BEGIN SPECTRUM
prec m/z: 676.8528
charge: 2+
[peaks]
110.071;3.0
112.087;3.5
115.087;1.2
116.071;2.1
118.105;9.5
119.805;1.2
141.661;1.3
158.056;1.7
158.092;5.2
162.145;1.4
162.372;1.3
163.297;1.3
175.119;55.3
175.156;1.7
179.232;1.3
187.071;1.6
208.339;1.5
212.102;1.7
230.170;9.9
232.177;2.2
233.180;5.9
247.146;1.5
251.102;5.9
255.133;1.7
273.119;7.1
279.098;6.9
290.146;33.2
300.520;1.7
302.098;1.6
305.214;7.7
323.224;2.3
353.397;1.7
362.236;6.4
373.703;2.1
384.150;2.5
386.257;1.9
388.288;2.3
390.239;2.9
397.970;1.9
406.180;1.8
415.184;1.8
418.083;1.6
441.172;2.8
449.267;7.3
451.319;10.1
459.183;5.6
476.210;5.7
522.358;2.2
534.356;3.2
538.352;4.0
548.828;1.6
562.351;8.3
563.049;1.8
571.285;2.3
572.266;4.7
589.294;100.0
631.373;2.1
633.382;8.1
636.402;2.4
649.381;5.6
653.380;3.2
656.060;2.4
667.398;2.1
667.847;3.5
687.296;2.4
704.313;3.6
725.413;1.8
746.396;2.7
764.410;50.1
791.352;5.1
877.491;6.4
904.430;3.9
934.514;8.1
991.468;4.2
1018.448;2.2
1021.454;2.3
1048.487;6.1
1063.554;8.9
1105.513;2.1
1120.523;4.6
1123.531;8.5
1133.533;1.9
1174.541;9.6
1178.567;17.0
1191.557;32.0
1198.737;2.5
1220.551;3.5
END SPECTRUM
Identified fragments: {"112.09": "Imm-R-NH3", "158.09": "y1-NH3+", "175.12": "y1+", "187.07": "internal GE", "273.12": "y2-NH3+", "290.15": "y2+", "302.10": "internal GED", "305.21": "intact tag", "362.24": "b1+", "415.18": "internal DLGE", "449.27": "b2+", "459.18": "y4-NH3+", "476.21": "y4+", "534.36": "a3+", "562.35": "b3+", "571.29": "y5-H2O+", "572.27": "y5-NH3+", "589.29": "y5+", "631.37": "b4-H2O+", "649.38": "b4+", "667.85": "p-H2O++", "687.30": "y6-NH3+", "704.31": "y6+", "746.40": "b5-H2O+", "764.41": "b5+", "791.35": "y7+", "877.49": "b6+", "904.43": "y8+", "934.51": "b7+", "991.47": "y9+", "1063.55": "b8+"}
Shortlist:
1. [+304.2071]-GSLSDLGEDR | 99%
PTMs: a TMTpro tag on the N-terminus
Theoretical neutral mass: 1351.6904 Da
Precursor mass error: +0.5 ppm
Protein: Cardiomyopathy-associated protein 5 (Cmya5, Q70KF4)
Residues: 2206-2215
Taxon: Mus musculus
Neutral mass: 1351.691 Da
Order not fixed by the main ion series: none

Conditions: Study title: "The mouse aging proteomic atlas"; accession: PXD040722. Sample origin: Mus musculus. Experimental condition: strain: C57BL/6J; genotype: wild type; mixed in run: ages 6, 15, 24 and 30 months. Protease: trypsin. Instrument for these spectra: Orbitrap Fusion Lumos.